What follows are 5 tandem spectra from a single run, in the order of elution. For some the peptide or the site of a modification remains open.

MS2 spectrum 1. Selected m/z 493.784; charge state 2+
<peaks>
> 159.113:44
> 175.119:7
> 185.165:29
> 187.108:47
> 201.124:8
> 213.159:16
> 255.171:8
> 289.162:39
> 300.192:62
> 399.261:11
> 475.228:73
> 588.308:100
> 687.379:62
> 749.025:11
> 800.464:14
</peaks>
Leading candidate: SVIVLGE[+57.0215]GR (prob. 65%)
Ion assignments: 588.308 (y5), 475.228 (y4), 687.379 (y6), 300.192 (b3), 187.108 (b2), 159.113 (a2), 185.165 (int(VI-CO)), 213.159 (int(VI)), 800.464 (y7), 399.261 (b4), 175.119 (y1)

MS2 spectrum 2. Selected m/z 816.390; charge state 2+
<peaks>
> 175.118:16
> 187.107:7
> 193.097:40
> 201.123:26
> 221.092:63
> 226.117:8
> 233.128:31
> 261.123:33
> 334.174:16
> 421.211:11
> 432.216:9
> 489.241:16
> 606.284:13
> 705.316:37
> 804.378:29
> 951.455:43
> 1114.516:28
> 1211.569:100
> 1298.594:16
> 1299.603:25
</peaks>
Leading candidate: GYLSPYFVTDQE[+57.0215]R (prob. 55%); else GYLSPYFVTD[+57.0215]QER (prob. 20%)
Ion assignments, taking the likeliest candidate: 1211.569 (y9), 221.092 (b2), 951.455 (y7), 193.097 (a2), 705.316 (y5), 261.123 (int(PY)), 233.128 (int(PY-CO)), 804.378 (y6), 1114.516 (y8), 201.123 (int(LS)), 175.118 (y1), 1298.594 (y10), 489.241 (y3), 334.174 (b3), 606.284 (y9++), 421.211 (b4)

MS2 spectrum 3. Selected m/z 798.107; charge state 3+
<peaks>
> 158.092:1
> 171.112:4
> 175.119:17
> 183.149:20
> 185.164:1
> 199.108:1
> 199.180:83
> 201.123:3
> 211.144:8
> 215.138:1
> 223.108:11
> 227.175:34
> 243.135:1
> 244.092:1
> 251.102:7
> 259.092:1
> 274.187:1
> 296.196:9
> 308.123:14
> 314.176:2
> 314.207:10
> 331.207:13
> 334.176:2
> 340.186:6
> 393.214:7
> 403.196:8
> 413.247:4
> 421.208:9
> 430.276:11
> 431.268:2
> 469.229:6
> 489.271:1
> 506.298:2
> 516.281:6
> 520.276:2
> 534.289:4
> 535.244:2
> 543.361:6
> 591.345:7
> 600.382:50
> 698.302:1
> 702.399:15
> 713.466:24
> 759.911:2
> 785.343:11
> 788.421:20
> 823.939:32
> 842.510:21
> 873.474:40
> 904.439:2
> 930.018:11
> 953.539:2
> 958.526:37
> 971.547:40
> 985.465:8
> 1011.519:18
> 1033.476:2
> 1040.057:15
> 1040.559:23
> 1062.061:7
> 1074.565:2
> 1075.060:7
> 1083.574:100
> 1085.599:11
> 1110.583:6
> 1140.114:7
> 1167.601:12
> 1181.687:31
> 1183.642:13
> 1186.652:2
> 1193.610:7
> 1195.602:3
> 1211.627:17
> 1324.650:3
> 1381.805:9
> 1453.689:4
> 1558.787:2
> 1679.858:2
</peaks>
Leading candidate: LVTYGIVAGDVTPIEEIGLVGVR, carrying a sodium ion in place of a proton (+21.982 Da) at an undetermined site (prob. 90%)
Ion assignments: 600.382 (y6), 873.474 (y17++), 971.547 (y9), 958.526 (y19++), 823.939 (y16++), 1181.687 (y11), 713.466 (y7), 1040.559 (y20++ isotope), 842.510 (y8), 183.149 (int(PI-CO)), 788.421 (y15++), 1011.519 (b10), 1211.627 (b12), 175.119 (y1), 1040.057 (y20++), 331.207 (y3), 430.276 (y4), 930.018 (y18++), 314.207 (b3), 421.208 (int(VTYG)), 1381.805 (y13), 296.196 (b3-H2O), 211.144 (int(PI)), 1193.610 (b12-H2O), 1140.114 (y22++), 591.345 (y11++), 469.229 (int(PIEE)), 340.186 (int(PIE)), 1110.583 (b11), 516.281 (b5-H2O), 543.361 (y5), 534.289 (b5), 171.112 (int(GI)), 413.247 (y4-NH3), 201.123 (int(VT)), 1679.858 (b16), 759.911 (y14++), 506.298 (a5), 953.539 (y9-H2O), 334.176 (int(YGI)), 215.138 (int(IE-CO)), 274.187 (y2), 158.092 (y1-NH3), 243.135 (int(IE)), 199.108 (int(TP)), 259.092 (int(EE)), 185.164 (a2)

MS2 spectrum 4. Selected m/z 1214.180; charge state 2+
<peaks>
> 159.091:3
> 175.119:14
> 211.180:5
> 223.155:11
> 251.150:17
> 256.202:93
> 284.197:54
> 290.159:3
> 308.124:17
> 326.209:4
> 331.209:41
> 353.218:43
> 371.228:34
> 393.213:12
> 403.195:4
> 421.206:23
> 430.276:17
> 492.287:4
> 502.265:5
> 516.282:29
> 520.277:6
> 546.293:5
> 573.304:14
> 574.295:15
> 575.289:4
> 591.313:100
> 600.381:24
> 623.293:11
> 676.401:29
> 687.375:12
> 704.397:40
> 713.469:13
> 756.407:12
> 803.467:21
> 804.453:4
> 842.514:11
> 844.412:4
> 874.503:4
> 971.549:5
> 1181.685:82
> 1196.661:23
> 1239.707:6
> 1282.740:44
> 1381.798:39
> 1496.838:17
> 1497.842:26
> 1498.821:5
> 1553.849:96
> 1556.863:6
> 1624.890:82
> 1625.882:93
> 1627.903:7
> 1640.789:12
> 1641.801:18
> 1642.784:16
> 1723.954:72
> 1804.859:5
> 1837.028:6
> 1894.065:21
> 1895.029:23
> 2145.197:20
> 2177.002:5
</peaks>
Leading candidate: [+57.0215]-LVTYGIVAGDVTPIEEIGLVGVR (prob. 65%)
Ion assignments: 591.313 (b5), 1553.849 (y15), 1625.882 (y16 isotope), 1624.890 (y16), 1181.685 (y11), 1723.954 (y17), 284.197 (int(IVA)), 1282.740 (y12), 353.218 (b3-H2O), 331.209 (y3), 704.397 (b6), 1381.798 (y13), 371.228 (b3), 516.282 (b4-H2O), 676.401 (a6), 1497.842 (y14 isotope), 600.381 (y6), 421.206 (int(VTYG)), 803.467 (b7), 1894.065 (y19), 1496.838 (y14), 430.276 (y4), 175.119 (y1), 573.304 (b5-H2O), 713.469 (y7), 842.514 (y8), 1837.028 (y18), 971.549 (y9), 874.503 (b8)

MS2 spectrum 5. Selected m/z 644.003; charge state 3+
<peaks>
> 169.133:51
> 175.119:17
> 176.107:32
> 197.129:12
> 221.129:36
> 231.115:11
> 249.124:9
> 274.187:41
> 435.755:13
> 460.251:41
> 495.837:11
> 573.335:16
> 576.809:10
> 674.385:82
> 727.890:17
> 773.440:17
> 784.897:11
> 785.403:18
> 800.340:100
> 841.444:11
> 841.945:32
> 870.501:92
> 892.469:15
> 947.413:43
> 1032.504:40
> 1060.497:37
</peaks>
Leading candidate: FTIDVSDFIPVTLGEVR plus a sodium ion in place of a proton (+21.982 Da), site not determined (prob. 90%)
Ion assignments: 800.340 (b7), 870.501 (y8), 674.385 (y6), 169.133 (int(PV-CO)), 947.413 (b8), 274.187 (y2), 460.251 (y4), 1032.504 (a9), 1060.497 (b9), 221.129 (a2), 785.403 (y14++ isotope), 773.440 (y7), 175.119 (y1), 573.335 (y5), 435.755 (y8++), 197.129 (int(PV)), 784.897 (y14++), 841.444 (y15++), 231.115 (b2-H2O), 249.124 (b2)

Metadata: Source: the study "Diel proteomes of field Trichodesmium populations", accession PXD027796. Sample details: organism: Trichodesmium; material: colonies of mixed morphology; setting: open ocean surface, subtropical Atlantic; extract: SDS protein extract, tryptic digest. Proteins were cut into peptides with trypsin. Mass spectrometer used: Q Exactive HF.